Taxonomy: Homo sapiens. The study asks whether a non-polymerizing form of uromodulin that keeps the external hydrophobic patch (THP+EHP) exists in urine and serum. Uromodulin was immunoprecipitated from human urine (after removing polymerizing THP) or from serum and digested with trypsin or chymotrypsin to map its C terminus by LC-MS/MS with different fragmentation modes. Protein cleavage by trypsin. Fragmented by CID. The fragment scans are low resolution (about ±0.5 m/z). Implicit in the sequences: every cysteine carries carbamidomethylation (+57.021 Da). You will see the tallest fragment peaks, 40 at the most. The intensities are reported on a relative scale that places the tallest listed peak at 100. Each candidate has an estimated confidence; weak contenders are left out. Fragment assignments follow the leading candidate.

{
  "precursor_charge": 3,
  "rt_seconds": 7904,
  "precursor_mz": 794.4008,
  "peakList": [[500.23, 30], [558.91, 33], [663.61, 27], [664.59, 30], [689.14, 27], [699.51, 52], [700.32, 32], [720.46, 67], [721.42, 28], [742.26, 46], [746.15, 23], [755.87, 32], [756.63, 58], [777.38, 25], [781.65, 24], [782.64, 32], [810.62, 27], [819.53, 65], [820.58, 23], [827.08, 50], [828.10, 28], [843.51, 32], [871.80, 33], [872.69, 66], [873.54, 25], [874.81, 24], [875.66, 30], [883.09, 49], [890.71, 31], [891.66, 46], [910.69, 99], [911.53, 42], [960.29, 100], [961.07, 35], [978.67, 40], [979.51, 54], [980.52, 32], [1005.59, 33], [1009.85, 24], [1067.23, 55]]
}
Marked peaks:
720.46 y(6)
819.53 y(7)
979.51 y(8)
689.14 y(11)++
810.62 y(13)++
910.69 y(15)++
960.29 y(16)++
1009.85 y(17)++
1067.23 y(18)++
1005.59 b(9)
874.81 y(14)++ or b(15)++
721.42 y(6) isotope
820.58 y(7) isotope
980.52 y(8) isotope
Proposed peptides:
#1 FTDVVAEKDLFHCVSFTLPR (confidence 0.99)
PTMs: only the fixed ones
Formula: C109H165N27O31S
Theoretical neutral mass: 2380.1886 Da
Precursor mass error: -3.3 ppm
Matched intensity: 41%
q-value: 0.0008
Protein: Alpha-2-macroglobulin (A2M, Q7SIH1)
Measured neutral mass: 2380.181 Da
Specificity: one end was not made by the enzyme